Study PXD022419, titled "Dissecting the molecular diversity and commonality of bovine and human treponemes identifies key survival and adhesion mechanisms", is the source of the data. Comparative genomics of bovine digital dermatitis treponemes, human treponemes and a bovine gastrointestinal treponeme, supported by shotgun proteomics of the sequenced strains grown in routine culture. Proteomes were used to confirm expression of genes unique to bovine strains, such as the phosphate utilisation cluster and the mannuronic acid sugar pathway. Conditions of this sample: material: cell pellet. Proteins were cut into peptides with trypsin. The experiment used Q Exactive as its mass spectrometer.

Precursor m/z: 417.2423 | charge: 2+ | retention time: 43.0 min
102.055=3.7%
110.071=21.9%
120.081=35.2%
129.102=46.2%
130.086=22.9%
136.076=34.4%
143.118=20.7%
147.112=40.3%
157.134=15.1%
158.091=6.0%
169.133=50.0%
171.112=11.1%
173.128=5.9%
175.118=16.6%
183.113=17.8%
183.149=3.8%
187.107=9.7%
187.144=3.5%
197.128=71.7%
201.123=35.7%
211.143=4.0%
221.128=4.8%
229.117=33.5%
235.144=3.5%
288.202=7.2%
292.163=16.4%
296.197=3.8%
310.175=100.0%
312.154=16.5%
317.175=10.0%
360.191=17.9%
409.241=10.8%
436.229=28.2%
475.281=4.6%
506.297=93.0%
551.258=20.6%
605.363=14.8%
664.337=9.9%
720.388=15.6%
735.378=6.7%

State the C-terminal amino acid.
Lysine, symbol K.

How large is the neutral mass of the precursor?
Evaluating 2 × (m/z − 1.00728) gives 832.470 Da.

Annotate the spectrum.
147.112 y(1) +K
310.175 y(2) +Y
409.241 y(3) +V
506.297 y(4) +P
605.363 y(5) +V
720.388 y(6) +D
229.117 b(2) +ID
129.102 y(1)-H2O
130.086 y(1)-NH3
292.163 y(2)-H2O
201.123 a(2)
169.133 internal-VP-CO
197.128 internal-VP
296.197 internal-VPV
312.154 internal-DVP
360.191 internal-PVY
136.076 Imm-Y

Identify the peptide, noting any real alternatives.
IDVPVYK, firm